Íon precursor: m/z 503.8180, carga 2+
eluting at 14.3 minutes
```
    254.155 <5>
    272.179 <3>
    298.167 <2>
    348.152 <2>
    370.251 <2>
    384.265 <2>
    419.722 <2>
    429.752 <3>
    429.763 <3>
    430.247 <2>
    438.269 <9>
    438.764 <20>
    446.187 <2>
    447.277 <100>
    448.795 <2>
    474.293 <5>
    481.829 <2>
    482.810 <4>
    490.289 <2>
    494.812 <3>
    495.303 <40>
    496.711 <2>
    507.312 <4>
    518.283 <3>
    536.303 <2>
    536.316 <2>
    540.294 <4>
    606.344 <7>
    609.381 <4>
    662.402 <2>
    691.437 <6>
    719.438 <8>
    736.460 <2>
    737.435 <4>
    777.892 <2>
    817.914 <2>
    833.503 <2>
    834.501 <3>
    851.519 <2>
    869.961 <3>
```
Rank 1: RGLAHAIRL [firm]
Monoisotopic mass: 1005.6196 Da | Matched intensity: 31% | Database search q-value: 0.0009 | Observed mass: 1005.621 Da | Residues the ladder does not order: R1-A4, H5-A6
Annotated peaks: 384.265 [y3-NH3]; 429.752 [b8-NH3²⁺]; 438.269 [b8²⁺]; 494.812 [parent-H2O²⁺]; 495.303 [parent-NH3²⁺]; 518.283 [b5-NH3]; 606.344 [b6]; 609.381 [y5]; 691.437 [a7]; 719.438 [b7]; 833.503 [y8-NH3]

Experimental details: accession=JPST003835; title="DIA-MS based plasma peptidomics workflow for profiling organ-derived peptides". The analysed material came from Mus musculus. Digestion enzyme: none used. The measurements were made on timsTOF HT.